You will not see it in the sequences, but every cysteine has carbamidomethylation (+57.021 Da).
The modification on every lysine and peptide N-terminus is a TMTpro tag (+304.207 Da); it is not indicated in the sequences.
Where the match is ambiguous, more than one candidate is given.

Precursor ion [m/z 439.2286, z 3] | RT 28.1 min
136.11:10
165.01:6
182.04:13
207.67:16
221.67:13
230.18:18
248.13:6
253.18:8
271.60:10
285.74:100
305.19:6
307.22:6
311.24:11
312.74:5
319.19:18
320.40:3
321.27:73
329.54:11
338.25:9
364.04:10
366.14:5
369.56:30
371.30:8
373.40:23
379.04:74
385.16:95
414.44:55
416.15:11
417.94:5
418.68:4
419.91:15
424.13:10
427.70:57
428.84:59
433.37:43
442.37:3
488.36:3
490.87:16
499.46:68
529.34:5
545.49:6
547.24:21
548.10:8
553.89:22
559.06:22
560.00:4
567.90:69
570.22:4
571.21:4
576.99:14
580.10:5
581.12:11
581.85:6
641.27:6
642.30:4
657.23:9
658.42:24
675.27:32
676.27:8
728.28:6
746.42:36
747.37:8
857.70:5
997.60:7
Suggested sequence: HQAQIDHY
Reliability: 99%
Also possible: none
PTMs: only the fixed ones
Chemical formula: C52[13C]7H87N15[15N]2O17
Monoisotopic mass: 1314.6641 Da
Error: -0.1 ppm
Bond coverage: 6 of 7
Protein: Reticulon-4 (Rtn4, Q99P72)
Location: 1128-1135
Taxon: Mus musculus
Neutral mass: 1314.664 Da
Peak identities: y1 +Y (182.04) | y2 +H (319.19) | y4 +ID (547.24) | y5 +Q (675.27) | y5++ (338.25) | y6 +A (746.42) | b1 +H (442.37) | b1++ (221.67) | b2 +Q (570.22) | b2++ (285.74) | b3 +A (641.27) | b3++ (321.27) | b4++ +Q (385.16) | b6 +ID (997.60) | b6++ (499.46) | b7++ +H (567.90) | b7+++ (379.04) | y3-H2O (416.15) | y4-H2O (529.34) | b7-H2O++ (559.06) | a1 (414.44) | parent-H2O+++ (433.37) | immonium Y (136.11) | y4 13C (548.10) | y5 13C (676.27) | y6 13C (747.37)

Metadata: Source species: Mus musculus. Proteomics part of a multi-omics study of retinal aging across nine genetically diverse mouse strains (C57BL/6J, 129S1/SvImJ, NZO/HlLtJ, WSB/EiJ, CAST/EiJ, PWK/PhJ, NOD/ShiLtJ, A/J, BALB/cJ) at 4, 12 and 18+ months in both sexes. Retinal samples were randomized into TMTpro 16-plex multiplexes with a pooled carrier channel, so each run mixes strains and ages. Experimental condition: material: retina; mixed conditions: nine mouse strains at 4, 12 and 18 months, both sexes, plus pooled carrier channel. The peptides come from proteins digested with trypsin. MS/MS on Orbitrap Eclipse, fragmentation by CID. Fragments were measured at unit resolution, so match them within 0.5 m/z.